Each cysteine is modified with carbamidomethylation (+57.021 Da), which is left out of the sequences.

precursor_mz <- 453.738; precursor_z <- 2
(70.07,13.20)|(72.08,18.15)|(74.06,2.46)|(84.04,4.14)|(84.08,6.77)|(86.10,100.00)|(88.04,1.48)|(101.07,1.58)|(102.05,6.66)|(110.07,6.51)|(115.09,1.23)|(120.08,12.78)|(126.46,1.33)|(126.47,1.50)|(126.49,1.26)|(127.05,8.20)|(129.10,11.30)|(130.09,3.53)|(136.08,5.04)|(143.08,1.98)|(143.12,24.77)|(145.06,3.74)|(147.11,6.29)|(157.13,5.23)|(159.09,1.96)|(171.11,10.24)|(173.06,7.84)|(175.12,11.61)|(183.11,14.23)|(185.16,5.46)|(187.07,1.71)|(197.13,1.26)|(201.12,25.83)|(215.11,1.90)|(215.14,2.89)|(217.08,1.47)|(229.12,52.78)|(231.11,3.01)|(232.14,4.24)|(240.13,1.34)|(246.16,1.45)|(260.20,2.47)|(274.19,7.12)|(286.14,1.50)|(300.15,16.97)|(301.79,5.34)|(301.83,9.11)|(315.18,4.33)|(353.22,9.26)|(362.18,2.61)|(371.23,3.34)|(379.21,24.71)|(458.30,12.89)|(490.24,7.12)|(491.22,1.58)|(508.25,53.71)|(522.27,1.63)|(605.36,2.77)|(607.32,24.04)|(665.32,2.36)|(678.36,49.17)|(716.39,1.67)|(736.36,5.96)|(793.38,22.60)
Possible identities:
#1 LDAVEFGR	99%
Modified residues: none; Cleavages seen: 7 of 7; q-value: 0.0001; Protein: Peptidyl-prolyl cis-trans isomerase-like 1 (SMACR_08479, A0A8S8ZM79); Position in protein: 328-335; Species: Sordaria macrospora
What each peak is:
| m/z | ion |
|---|---|
| 86.10 | immonium L/I |
| 508.25 | y4 |
| 229.12 | b2 |
| 678.36 | y6 |
| 201.12 | a2 |
| 143.12 | internal-AV-CO |
| 379.21 | y3 |
| 607.32 | y5 |
| 793.38 | y7 |
| 72.08 | immonium V |
| 300.15 | b3 |
| 120.08 | immonium F |
| 175.12 | y1 |
| 171.11 | internal-AV |
| 102.05 | immonium E |
| 232.14 | y2 |
| 84.04 | immonium E-H2O |
| 362.18 | y3-NH3 |
| 215.11 | y2-NH3 |
| 187.07 | internal-DA |
| 491.22 | y4-NH3 |
| 286.14 | internal-DAV |
| 88.04 | immonium D |

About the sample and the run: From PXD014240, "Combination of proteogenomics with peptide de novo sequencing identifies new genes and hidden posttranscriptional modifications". The sample was prepared from Sordaria macrospora. Proteolysis was carried out with trypsin.